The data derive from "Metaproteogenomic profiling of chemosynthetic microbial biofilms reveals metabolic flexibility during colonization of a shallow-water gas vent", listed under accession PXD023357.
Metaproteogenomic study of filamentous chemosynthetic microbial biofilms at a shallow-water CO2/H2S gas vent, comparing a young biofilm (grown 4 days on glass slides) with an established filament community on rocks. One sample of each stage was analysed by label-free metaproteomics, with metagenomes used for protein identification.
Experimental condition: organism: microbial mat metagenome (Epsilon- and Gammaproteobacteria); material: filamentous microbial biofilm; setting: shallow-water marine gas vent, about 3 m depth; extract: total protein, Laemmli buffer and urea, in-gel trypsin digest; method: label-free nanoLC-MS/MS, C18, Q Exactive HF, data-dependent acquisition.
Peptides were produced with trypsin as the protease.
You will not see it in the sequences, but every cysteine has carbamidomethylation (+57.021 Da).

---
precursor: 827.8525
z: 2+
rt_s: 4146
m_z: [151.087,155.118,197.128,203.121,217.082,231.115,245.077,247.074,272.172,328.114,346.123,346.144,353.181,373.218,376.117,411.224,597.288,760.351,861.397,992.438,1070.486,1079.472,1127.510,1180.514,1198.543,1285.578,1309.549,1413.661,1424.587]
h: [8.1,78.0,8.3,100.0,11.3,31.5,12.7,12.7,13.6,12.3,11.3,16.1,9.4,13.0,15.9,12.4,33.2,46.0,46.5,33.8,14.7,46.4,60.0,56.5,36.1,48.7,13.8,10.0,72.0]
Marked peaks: y3 411.224 | y5 597.288 | y6 760.351 | y7 861.397 | y8 992.438 | y9 1079.472 | y10 1180.514 | y11 1309.549 | y12 1424.587 | b2 231.115 | b3 346.144 | a2 203.121 | internal DE-CO 217.082 | internal DE 245.077 | internal MD 247.074 | internal DET-H2O 328.114 | internal DET 346.123 | internal MDE 376.117
Peptide matches:
  VMDETSMTYGETYK: 99%
PTMs: none
Calculated monoisotopic mass: 1653.6902 Da
Precursor mass error: +0.1 ppm
Measured neutral mass: 1653.690 Da